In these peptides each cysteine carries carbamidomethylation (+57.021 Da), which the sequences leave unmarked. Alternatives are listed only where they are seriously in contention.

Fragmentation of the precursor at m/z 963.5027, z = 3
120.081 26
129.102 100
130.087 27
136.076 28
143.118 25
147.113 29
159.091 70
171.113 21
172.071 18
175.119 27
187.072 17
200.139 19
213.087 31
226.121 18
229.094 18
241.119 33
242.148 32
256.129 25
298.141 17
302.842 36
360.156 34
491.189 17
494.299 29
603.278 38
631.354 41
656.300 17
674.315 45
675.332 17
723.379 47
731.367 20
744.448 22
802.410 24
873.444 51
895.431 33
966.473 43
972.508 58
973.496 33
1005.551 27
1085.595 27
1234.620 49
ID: KAPDFTAAAVLGNGEIVNDFNLHSFIK - good, 90%
Share of listed intensity explained: 53%
Peak labels: y1 (147.11), y4 (494.30), y5 (631.35), y6 (744.45), y8 (1005.55), y10 (1234.62), b2 (200.14), b7 (731.37), b8 (802.41), b9 (873.44), b10 (972.51), b11 (1085.60), y1-H2O (129.10), y1-NH3 (130.09), internal GNG (229.09), internal AAV (242.15), internal PDF (360.16), internal NDFN (491.19), internal PDFTAA (603.28), Imm-F (120.08)

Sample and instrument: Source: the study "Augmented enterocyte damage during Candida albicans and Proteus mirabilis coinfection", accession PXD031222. The study covers Candida albicans and Proteus mirabilis HI4320. Pellets were bead-beaten in SDS lysis buffer; supernatants were concentrated on C4 SPE. Proteins were reduced, alkylated, acetone-precipitated and digested with trypsin/LysC. Nano-LC on a 50 cm C18 column, positive ESI, Q Exactive HF data-dependent Top15 HCD, label-free. Sample details: strain: HI4320; medium: KBM cell culture medium; treatment: none (unconditioned medium); time: 5 h. The digesting enzyme was trypsin. MS used: Q Exactive HF.